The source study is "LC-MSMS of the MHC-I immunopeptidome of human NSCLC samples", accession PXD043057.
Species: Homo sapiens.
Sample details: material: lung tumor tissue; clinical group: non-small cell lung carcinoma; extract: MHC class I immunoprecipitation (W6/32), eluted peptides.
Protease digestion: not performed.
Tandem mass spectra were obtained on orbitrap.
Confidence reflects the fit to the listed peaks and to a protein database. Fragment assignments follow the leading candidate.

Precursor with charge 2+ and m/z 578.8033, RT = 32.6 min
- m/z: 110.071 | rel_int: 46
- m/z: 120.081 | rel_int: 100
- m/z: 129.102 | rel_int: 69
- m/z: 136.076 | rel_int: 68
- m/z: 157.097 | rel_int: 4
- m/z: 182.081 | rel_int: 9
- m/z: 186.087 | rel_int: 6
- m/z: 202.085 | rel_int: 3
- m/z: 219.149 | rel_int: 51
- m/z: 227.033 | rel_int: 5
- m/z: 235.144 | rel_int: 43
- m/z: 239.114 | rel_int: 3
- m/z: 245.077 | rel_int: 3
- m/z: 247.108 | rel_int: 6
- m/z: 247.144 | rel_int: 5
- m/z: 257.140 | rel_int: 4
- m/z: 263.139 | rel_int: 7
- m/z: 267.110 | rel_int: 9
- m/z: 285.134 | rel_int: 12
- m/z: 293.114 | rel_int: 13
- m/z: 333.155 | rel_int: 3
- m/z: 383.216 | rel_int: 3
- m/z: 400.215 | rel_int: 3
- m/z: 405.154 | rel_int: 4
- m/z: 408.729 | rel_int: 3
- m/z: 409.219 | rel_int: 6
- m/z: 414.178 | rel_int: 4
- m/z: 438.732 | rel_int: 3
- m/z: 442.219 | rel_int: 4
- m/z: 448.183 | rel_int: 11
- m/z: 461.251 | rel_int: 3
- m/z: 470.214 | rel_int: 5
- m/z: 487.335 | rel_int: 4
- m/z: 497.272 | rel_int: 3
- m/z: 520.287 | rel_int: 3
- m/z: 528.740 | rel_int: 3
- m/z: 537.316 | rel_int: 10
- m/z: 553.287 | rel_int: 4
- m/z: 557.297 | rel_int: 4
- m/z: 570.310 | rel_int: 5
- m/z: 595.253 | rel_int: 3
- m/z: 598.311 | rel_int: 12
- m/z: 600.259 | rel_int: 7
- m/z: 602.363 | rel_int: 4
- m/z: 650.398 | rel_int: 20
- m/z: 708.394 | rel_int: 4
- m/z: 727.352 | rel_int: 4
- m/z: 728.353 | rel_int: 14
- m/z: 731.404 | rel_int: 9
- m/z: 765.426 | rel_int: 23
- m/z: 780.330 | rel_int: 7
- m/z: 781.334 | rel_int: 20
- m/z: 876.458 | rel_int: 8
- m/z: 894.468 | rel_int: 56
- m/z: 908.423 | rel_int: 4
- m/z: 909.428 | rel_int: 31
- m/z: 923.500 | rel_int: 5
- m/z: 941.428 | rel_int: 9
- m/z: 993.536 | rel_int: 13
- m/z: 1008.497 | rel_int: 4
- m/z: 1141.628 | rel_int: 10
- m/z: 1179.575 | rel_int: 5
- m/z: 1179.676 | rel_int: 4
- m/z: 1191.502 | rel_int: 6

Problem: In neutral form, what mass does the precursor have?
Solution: 1155.592 Da, calculated as (m/z − 1.00728) × 2.

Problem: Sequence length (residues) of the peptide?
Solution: 9 amino acid residues.

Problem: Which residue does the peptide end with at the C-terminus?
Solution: Tyrosine, Y.

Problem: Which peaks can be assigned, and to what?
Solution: 182.08 = y1 | 409.22 = y3 | 537.32 = y4 | 650.40 = y5 | 765.43 = y6 | 383.22 = y6++ | 894.47 = y7 | 993.54 = y8 | 497.27 = y8++ | 263.14 = b2 | 520.29 = y4-NH3 | 876.46 = y7-H2O | 438.73 = y7-H2O++ | 235.14 = a2 | 136.08 = immonium Y

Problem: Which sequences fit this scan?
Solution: YVEDLKARY
Certainty: confident, 99%

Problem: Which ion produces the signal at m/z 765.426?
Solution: Ion y6 is the peak at m/z 765.426: the last 6 residues (DLKARY), charge 1+.

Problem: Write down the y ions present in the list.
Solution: y1, y3, y4, y5, y6, y7 and y8.